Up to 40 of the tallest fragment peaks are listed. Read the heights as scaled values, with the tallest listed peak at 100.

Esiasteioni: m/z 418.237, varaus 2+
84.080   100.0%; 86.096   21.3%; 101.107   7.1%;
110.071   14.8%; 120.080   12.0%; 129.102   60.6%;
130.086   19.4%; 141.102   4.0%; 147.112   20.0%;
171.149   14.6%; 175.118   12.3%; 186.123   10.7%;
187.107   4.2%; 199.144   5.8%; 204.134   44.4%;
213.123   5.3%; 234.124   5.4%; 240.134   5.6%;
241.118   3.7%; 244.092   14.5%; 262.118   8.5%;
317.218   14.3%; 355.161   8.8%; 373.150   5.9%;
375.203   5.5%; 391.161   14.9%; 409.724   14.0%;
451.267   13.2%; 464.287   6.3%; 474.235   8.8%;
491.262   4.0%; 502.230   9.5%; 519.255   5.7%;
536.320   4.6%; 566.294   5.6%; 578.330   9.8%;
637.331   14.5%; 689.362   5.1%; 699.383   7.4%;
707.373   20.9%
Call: KENFLGK
Reliability: confident
Also possible: none
Elemental formula: C38H62N10O11
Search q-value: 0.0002
Source protein: Aminomethyltransferase (gcvT, A0A246ET92)
Protein's organism: Prevotella intermedia
Observed mass: 834.459 Da
Specificity: one end was not made by the enzyme
Residues whose order the peaks leave open: none
Interpreted peaks: 84.080 imm(K-NH3); 86.096 imm(L/I); 101.107 a1; 120.080 imm(F); 129.102 y1-H2O; 130.086 y1-NH3; 147.112 y1; 186.123 y2-H2O; 187.107 y2-NH3; 204.134 y2; 234.124 NF-CO internal; 240.134 b2-H2O; 241.118 b2-NH3; 244.092 EN internal; 262.118 NF internal; 317.218 y3; 355.161 b3-NH3; 373.150 ENF-H2O internal; 375.203 NFL internal; 391.161 ENF internal; 409.724 precursor-NH3++; 464.287 y4; 491.262 a4; 502.230 b4-NH3; 519.255 b4; 578.330 y5; 689.362 b6; 707.373 y6

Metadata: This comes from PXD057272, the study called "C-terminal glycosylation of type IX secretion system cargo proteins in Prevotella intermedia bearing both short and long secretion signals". Sample origin: Prevotella intermedia ATCC 25611 = DSM 20706. Sample conditions: strain: ATCC 25611; medium: brain-heart infusion and tryptic soy broth with hemin, vitamin K and cysteine; time: 24 h growth. Proteins were digested with trypsin. Instrument | Orbitrap Fusion Lumos.